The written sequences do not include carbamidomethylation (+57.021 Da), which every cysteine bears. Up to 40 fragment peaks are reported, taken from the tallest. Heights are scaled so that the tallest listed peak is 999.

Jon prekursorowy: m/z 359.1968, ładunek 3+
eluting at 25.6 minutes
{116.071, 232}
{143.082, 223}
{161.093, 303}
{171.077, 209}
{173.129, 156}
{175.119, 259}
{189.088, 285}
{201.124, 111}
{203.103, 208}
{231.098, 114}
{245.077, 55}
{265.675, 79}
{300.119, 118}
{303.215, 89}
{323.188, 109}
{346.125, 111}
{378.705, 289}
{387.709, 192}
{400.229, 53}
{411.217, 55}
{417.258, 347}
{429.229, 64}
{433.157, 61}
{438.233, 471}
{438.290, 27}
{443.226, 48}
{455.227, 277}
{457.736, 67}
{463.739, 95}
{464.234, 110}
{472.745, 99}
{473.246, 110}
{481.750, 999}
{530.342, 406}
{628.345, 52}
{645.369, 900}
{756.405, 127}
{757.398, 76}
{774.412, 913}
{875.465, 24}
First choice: ISTEDINKR
Reliability: 0.99
Close rivals: -
Calculated monoisotopic mass: 1074.5669 Da
Precursor error: +1.5 ppm
Matched intensity: 84%
Backbone bonds with an ion: 8 of 8
From protein: Cyclin-dependent kinase 16 (CDK16, Q00536)
Protein positions: 109-117
Species: Homo sapiens
Measured neutral mass: 1074.569 Da
Fragment assignments: 175.119 [y1], 303.215 [y2], 417.258 [y3], 530.342 [y4], 265.675 [y4^2], 645.369 [y5], 323.188 [y5^2], 774.412 [y6], 387.709 [y6^2], 875.465 [y7], 438.233 [y7^2], 481.750 [y8^2], 201.124 [b2], 400.229 [y3-NH3], 628.345 [y5-NH3], 756.405 [y6-H2O], 378.705 [y6-H2O^2], 429.229 [y7-H2O^2], 472.745 [y8-H2O^2], 173.129 [a2], 161.093 [int. ST-CO], 171.077 [int. ST-H2O], 189.088 [int. ST], 203.103 [int. TE-CO], 231.098 [int. TE], 245.077 [int. ED], 346.125 [int. TED], 433.157 [int. STED], 473.246 [y8-H2O^2 13C]

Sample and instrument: Organism: Homo sapiens. The protease used was trypsin. Fragmentation | HCD.